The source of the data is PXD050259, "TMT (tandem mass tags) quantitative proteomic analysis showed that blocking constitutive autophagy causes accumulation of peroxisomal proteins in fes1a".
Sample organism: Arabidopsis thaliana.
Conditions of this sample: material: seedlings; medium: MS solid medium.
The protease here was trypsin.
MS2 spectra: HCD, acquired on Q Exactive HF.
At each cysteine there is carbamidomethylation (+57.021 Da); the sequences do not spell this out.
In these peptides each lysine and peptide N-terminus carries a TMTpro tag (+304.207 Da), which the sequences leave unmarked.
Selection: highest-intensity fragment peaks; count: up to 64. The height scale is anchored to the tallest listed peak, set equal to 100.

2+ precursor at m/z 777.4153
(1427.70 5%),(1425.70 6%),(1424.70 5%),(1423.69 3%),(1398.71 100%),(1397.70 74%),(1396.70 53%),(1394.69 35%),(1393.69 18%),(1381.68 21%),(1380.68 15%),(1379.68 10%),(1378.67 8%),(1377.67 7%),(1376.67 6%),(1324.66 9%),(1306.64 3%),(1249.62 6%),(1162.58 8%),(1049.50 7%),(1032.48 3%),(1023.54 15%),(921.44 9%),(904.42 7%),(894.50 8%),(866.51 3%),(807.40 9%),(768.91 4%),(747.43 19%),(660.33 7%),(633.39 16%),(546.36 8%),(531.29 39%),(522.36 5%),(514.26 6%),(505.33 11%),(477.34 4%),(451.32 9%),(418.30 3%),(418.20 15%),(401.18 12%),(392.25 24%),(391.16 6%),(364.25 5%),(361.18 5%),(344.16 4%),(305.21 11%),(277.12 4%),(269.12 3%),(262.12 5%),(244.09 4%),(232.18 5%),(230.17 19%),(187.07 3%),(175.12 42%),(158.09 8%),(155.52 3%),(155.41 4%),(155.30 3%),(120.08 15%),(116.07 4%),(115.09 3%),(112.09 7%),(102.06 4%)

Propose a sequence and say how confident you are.
SLQNFEIGGER
Estimated confidence: 99%

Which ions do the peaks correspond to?
175.12 is y1, 531.29 is y5, 392.25 is b1, 747.43 is b4, 633.39 is b3, 120.08 is imm F, 418.20 is y4, 1023.54 is b6, 401.18 is y4-17, 505.33 is b2, 305.21 is tag ion, 921.44 is y8, 807.40 is y7, 158.09 is y1-17, 1162.58 is y10, 894.50 is b5, 904.42 is y8-17, 112.09 is imm R-17, 660.33 is y6, 1049.50 is y9, 391.16 is NFE internal, 514.26 is y5-17, 361.18 is y3, 364.25 is a1, 102.06 is imm E, 344.16 is y3-17, 477.34 is a2, 244.09 is GGE internal, 768.91 is p-17(2+), 1032.48 is y9-17, 866.51 is a5